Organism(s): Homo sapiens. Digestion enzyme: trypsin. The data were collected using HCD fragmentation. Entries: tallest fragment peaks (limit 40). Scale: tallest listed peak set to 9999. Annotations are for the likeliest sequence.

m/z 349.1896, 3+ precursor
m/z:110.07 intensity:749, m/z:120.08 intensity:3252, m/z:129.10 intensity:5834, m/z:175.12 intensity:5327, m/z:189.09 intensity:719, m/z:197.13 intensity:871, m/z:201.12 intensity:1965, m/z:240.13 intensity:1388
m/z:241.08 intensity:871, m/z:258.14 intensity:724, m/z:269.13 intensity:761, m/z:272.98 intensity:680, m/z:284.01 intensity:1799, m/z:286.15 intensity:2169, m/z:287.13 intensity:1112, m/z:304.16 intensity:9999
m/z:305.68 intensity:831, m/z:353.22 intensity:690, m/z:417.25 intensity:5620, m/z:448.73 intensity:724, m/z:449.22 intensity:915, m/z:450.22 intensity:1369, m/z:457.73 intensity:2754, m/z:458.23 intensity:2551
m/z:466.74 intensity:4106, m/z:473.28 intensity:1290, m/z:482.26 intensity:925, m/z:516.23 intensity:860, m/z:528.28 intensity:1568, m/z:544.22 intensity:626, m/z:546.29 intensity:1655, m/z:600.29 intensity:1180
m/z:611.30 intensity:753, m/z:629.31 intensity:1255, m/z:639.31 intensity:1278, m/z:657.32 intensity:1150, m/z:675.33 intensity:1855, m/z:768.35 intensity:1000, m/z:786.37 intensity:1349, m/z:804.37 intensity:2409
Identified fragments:
175.12  y1
304.16  y2
417.25  y3
546.29  y4
675.33  y5
804.37  y6
466.74  y7^2+
629.31  b5
286.15  y2-H2O
287.13  y2-NH3
528.28  y4-H2O
657.32  y5-H2O
786.37  y6-H2O
457.73  y7-H2O^2+
458.23  y7-NH3^2+
353.22  b3-H2O
482.26  b4-H2O
611.30  b5-H2O
240.13  internal-KE-H2O
258.14  internal-KE
516.23  internal-KEEE
Proposed sequence: LKEEEIER 98%
Modified residues: none
Monoisotopic mass: 1044.5451 Da
Explained intensity: 65%
Observed mass: 1044.547 Da
Order taken from the database: none